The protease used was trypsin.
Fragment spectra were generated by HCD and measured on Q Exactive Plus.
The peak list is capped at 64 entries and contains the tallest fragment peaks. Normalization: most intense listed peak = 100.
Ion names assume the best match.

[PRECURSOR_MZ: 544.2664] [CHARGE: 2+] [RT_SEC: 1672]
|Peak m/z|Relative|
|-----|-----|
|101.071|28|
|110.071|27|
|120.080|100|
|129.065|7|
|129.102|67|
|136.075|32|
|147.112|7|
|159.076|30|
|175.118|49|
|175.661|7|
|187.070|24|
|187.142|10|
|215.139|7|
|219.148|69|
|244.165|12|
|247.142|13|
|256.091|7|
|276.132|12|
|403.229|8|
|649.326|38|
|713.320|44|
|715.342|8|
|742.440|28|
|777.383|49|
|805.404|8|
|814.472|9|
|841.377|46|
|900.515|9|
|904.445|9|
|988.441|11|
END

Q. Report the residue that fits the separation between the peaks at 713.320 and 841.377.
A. The distance between the peaks is 128.057, which fits the residue mass of glutamine (Q), 128.059.

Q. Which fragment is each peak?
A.
ion	m/z
y1 +R	175.118
y3 +VE	403.229
y5 +YM[Oxidation]	713.320
y6 +Q	841.377
y7 +F	988.441
b2 +VF	247.142
y5-CH4SO	649.326
y6-CH4SO	777.383
a2	219.148
int FQ	276.132
imm Q	101.071
imm F	120.080
imm Y	136.075

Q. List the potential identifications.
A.
#1 VFQYM[Oxidation]VER	99%

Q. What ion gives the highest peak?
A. The m/z 120.080 peak is imm F, meaning the immonium ion of phenylalanine.

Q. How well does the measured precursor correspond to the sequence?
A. Theoretical m/z 544.2657; mass error +1.3 ppm.

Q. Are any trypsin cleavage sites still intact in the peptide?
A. None present.